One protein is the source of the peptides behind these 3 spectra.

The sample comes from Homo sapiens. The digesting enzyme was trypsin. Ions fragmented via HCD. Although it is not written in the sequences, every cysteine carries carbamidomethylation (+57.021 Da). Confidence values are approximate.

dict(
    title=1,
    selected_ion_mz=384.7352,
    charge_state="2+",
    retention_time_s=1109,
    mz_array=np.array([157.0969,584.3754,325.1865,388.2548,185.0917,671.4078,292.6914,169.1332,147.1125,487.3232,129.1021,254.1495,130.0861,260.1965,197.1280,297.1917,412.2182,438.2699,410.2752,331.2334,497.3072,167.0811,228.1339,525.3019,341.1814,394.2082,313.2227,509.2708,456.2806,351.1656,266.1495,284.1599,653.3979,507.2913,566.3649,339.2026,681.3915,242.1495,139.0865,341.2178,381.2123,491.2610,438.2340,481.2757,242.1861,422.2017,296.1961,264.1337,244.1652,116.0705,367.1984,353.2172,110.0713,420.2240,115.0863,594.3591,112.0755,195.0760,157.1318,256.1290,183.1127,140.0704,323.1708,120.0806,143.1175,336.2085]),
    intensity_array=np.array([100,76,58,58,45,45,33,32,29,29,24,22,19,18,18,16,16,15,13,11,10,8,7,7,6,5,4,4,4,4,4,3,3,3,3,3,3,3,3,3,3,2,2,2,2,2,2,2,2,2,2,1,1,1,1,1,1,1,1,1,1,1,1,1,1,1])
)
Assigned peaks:
* 147.1125 = y1
* 260.1965 = y2
* 331.2334 = y3
* 388.2548 = y4
* 487.3232 = y5
* 244.1652 = y5^2
* 584.3754 = y6
* 292.6914 = y6^2
* 671.4078 = y7
* 336.2085 = y7^2
* 185.0917 = b2
* 381.2123 = b4
* 438.2340 = b5
* 509.2708 = b6
* 129.1021 = y1-H2O
* 130.0861 = y1-NH3
* 242.1861 = y2-H2O
* 313.2227 = y3-H2O
* 653.3979 = y7-H2O
* 167.0811 = b2-H2O
* 264.1337 = b3-H2O
* 420.2240 = b5-H2O
* 491.2610 = b6-H2O
* 157.0969 = a2
* 254.1495 = a3
* 353.2172 = a4
* 481.2757 = a6
* 169.1332 = internal-PV-CO
* 197.1280 = internal-PV
* 228.1339 = internal-VGA
* 242.1495 = internal-GAL
* 266.1495 = internal-SPV-H2O
* 284.1599 = internal-SPV
* 325.1865 = internal-PVGA
* 341.1814 = internal-SPVG
* 341.2178 = internal-VGAL
* 438.2699 = internal-PVGAL
Peptide: PSPVGALK, 0.99

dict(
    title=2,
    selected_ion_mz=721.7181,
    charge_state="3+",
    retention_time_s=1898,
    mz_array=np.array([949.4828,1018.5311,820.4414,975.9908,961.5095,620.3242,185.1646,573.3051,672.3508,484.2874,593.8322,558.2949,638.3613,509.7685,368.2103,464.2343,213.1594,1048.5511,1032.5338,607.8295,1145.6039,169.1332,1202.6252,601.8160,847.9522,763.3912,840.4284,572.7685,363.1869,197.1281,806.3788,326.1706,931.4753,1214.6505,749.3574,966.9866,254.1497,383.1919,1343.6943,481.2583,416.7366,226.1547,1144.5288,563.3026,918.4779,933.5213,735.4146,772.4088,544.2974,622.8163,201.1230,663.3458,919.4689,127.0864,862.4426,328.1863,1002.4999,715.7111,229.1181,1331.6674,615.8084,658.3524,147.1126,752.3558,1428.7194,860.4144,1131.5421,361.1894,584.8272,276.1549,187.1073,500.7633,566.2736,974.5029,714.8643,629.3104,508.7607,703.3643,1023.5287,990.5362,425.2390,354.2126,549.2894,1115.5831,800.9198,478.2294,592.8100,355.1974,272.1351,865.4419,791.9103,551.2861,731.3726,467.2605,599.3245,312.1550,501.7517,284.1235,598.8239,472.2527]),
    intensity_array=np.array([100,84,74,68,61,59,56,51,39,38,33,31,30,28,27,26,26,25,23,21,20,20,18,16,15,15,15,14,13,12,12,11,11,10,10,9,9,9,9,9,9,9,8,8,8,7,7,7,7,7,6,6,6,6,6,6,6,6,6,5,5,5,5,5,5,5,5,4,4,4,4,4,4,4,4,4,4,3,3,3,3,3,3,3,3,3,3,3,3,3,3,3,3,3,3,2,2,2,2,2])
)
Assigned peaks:
* 147.1126 = y1
* 276.1549 = y2
* 363.1869 = y3
* 464.2343 = y4
* 563.3026 = y5
* 620.3242 = y6
* 361.1894 = y7^2
* 820.4414 = y8
* 949.4828 = y9
* 1048.5511 = y10
* 1145.6039 = y11
* 573.3051 = y11^2
* 1202.6252 = y12
* 601.8160 = y12^2
* 1331.6674 = y13
* 1428.7194 = y14
* 714.8643 = y14^2
* 763.3912 = y15^2
* 840.4284 = y17^2
* 918.4779 = y18^2
* 975.9908 = y19^2
* 1032.5338 = y20^2
* 213.1594 = b2
* 328.1863 = b3
* 484.2874 = b4
* 638.3613 = b6
* 735.4146 = b7
* 368.2103 = b7^2
* 416.7366 = b8^2
* 961.5095 = b9
* 481.2583 = b9^2
* 1018.5311 = b10
* 509.7685 = b10^2
* 1115.5831 = b11
* 558.2949 = b11^2
* 1214.6505 = b12
* 607.8295 = b12^2
* 1343.6943 = b13
* 672.3508 = b13^2
* 772.4088 = b15^2
* 800.9198 = b16^2
* 703.3643 = y7-H2O
* 931.4753 = y9-H2O
* 592.8100 = y12-H2O^2
* 966.9866 = y19-H2O^2
* 1023.5287 = y20-H2O^2
* 467.2605 = b4-NH3
* 472.2527 = b9-H2O^2
* 500.7633 = b10-H2O^2
* 549.2894 = b11-H2O^2
* 598.8239 = b12-H2O^2
* 663.3458 = b13-H2O^2
* 185.1646 = a2
* 990.5362 = a10
* 715.7111 = precursor-H2O^3
* 169.1332 = internal-PV-CO
* 197.1281 = internal-PV
* 201.1230 = internal-VT
* 229.1181 = internal-LD
* 254.1497 = internal-GPV
* 272.1351 = internal-DR
* 284.1235 = internal-PEG
* 326.1706 = internal-PVQ(+0.98)
* 383.1919 = internal-EGPV
* 425.2390 = internal-PVQ(+0.98)V
* 478.2294 = internal-PGPPE
* 599.3245 = b12-H2O^2 isotope
Peptide: VLDRPGPPEGPVQ(+0.98)VTGVTSEK, 0.99

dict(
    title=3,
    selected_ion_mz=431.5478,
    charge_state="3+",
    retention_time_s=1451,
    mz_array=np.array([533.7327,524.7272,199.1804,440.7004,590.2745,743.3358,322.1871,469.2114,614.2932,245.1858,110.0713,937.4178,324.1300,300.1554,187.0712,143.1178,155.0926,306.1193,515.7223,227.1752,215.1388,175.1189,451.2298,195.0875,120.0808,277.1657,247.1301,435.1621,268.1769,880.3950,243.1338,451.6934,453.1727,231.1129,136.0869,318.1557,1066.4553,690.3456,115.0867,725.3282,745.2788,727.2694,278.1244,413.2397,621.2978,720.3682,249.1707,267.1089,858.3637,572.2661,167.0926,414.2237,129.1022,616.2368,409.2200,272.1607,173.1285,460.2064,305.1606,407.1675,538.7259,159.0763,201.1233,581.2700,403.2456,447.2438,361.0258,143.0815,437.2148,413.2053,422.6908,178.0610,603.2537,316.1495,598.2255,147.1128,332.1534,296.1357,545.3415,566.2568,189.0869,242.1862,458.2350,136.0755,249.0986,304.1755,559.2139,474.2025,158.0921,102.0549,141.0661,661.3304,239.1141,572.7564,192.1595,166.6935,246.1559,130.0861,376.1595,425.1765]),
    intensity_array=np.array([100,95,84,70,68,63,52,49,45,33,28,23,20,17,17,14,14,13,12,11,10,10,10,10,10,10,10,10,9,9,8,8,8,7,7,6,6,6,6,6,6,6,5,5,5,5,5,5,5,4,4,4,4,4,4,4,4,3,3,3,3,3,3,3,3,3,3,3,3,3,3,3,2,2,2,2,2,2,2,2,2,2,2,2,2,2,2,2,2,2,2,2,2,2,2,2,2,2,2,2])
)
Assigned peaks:
* 175.1189 = y1
* 322.1871 = y2
* 451.2298 = y3
* 614.2932 = y4
* 743.3358 = y5
* 880.3950 = y6
* 440.7004 = y6^2
* 937.4178 = y7
* 469.2114 = y7^2
* 1066.4553 = y8
* 533.7327 = y8^2
* 590.2745 = y9^2
* 227.1752 = b2
* 413.2397 = b4
* 158.0921 = y1-NH3
* 304.1755 = y2-H2O
* 305.1606 = y2-NH3
* 725.3282 = y5-H2O
* 460.2064 = y7-H2O^2
* 524.7272 = y8-H2O^2
* 581.2700 = y9-H2O^2
* 661.3304 = b6-H2O
* 199.1804 = a2
* 159.0763 = internal-EG-CO
* 167.0926 = internal-GH-CO
* 187.0712 = internal-EG
* 195.0875 = internal-GH
* 215.1388 = internal-IE-CO
* 239.1141 = internal-HE-CO
* 243.1338 = internal-IE
* 249.0986 = internal-HE-H2O
* 267.1089 = internal-HE
* 300.1554 = internal-IEG
* 306.1193 = internal-EGH-H2O
* 324.1300 = internal-EGH
* 437.2148 = internal-IEGH
* 453.1727 = internal-EGHE
* 559.2139 = internal-HEYQ(+0.98)
* 102.0549 = E immonium
* 110.0713 = H immonium
* 120.0808 = F immonium
* 136.0755 = Y immonium
Peptide: LIEGHEYQ(+0.98)FR, 0.99

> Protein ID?
Titin (TTN, Q8WZ42).